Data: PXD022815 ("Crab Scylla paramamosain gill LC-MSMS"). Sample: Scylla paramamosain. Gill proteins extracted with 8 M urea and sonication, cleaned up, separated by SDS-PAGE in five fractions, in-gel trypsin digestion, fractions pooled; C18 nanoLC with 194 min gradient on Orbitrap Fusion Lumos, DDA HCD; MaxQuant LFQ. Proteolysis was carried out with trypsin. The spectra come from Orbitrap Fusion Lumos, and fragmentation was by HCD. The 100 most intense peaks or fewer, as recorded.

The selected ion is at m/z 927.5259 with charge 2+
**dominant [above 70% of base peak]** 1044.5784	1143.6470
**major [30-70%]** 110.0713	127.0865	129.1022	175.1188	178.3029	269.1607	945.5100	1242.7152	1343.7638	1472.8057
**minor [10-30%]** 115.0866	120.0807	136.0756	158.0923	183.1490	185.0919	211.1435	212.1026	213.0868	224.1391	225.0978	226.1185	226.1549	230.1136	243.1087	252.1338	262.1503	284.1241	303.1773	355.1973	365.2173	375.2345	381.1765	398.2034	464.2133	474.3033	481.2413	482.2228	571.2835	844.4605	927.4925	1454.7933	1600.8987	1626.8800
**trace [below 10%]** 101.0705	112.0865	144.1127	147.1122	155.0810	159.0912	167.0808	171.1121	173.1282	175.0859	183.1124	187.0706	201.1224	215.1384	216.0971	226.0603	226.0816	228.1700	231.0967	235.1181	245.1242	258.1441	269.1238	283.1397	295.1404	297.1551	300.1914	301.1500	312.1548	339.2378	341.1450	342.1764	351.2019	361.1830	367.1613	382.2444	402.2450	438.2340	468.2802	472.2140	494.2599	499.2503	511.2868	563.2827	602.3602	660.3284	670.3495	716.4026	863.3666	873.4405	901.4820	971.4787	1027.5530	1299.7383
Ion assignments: 101.0705 -> imm. Q; 112.0865 -> imm. R-NH3; 158.0923 -> y1-NH3; 175.1188 -> y1; 183.1490 -> a2; 211.1435 -> b2; 245.1242 -> y2-NH3; 262.1503 -> y2; 300.1914 -> TVV internal; 342.1764 -> NQV internal; 365.2173 -> b3-NH3; 375.2345 -> y3; 382.2444 -> b3; 398.2034 -> PK[Carbamyl]E internal; 472.2140 -> TQNQ internal; 474.3033 -> y4; 494.2599 -> b4-NH3; 499.2503 -> PK[Carbamyl]ET internal; 511.2868 -> b4; 602.3602 -> y5; 716.4026 -> y6; 844.4605 -> y7; 945.5100 -> y8; 1027.5530 -> y9-NH3; 1044.5784 -> y9; 1143.6470 -> y10; 1242.7152 -> y11; 1343.7638 -> y12; 1454.7933 -> y13-H2O; 1472.8057 -> y13; 1626.8800 -> y14-NH3
Peptide: IPK[Carbamyl]ETVVVTQNQVISR
Confidence: probable, 85%
Alternatives: [Carbamyl]-IPKETVVVTQNQVISR [unlikely, 5%]
Too few site-determining ions to place the modification firmly.
Chemical formula: C80H140N24O26
Monoisotopic mass: 1853.0371 Da
Precursor error: +0.1 ppm
Share of listed intensity explained: 44%
Observed mass: 1853.037 Da